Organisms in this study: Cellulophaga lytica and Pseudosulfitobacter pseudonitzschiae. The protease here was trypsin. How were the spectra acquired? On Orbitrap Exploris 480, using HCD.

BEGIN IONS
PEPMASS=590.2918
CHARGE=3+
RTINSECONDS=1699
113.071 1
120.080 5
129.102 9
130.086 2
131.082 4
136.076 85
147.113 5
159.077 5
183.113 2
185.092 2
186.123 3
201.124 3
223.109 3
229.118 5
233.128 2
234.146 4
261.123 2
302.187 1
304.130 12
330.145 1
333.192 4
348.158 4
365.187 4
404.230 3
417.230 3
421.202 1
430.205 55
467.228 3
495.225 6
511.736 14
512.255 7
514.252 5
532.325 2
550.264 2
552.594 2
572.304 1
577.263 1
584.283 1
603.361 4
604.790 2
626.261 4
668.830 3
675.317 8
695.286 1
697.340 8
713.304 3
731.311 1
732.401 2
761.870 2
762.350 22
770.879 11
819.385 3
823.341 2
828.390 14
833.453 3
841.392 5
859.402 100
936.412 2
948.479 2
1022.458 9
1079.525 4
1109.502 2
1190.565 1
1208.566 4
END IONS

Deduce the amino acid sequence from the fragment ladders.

Precursor m/z = 590.2918, charge = 3+, neutral mass = 1767.854 Da.

Reading from the C-terminal end, the y series starts at water plus a proton (19.018):
y1 147.113: +128.095 = K
y2 333.192: +186.079 = W
y3 404.230: +71.038 = A
y4 532.325: +128.095 = K
y5 603.361: +71.036 = A
y6 732.401: +129.040 = E
y7 833.453: +101.052 = T
y8 948.479: +115.026 = D
y9 1079.525: +131.046 = M
y10 1208.566: +129.041 = E
From the final y ion to the whole peptide (MH+): 560.29 = a gap, left open

Series: b; read from: N-terminus; start: a proton (1.007):
b2 229.118: +228.111 = a gap, perhaps D + L/I, or E + V, or M + P
b ion 936.412: +707.294 = a gap, left open

Given the precursor mass, the b ion at 229.118 and the y ion at 1208.566 break bonds that are 332.18 apart: a gap, left open

These steps get as far as (228.111 Da)(332.18 Da)EMDTEAKAWK, leaving the gaps open.

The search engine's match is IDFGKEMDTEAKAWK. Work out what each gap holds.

228.111 Da is ID, whose residues add up to 228.111.
332.18 Da is FGK, whose residues add up to 332.185.
Calculated mass 1767.850 Da; observed 1767.854 Da.

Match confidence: 0.99
Fragment ions: immonium F = 120.080; y1-H2O+ = 129.102; y1-NH3+ = 130.086; y1+ = 147.113; a2+ = 201.124; b2+ = 229.118; y5++ = 302.187; y2+ = 333.192; y3+ = 404.230; y7++ = 417.230; y13+++ = 514.252; y4+ = 532.325; y14+++ = 552.594; prec-H2O+++ = 584.283; y5+ = 603.361; y10++ = 604.790; y11++ = 668.830; y12++ = 697.340; y6+ = 732.401; y13-H2O++ = 761.870; y13++ = 770.879; y14-H2O++ = 819.385; y14++ = 828.390; y7+ = 833.453; b8+ = 936.412; y8+ = 948.479; y9+ = 1079.525; y10+ = 1208.566
Likely also present: ASYPSYFMSK, 2+, precursor 590.77. Ions: b2+ = 159.077; y2+ = 234.146; y3+ = 365.187; y4+ = 512.255; y5+ = 675.317; y6+ = 762.350; y7+ = 859.402; y9+ = 1109.502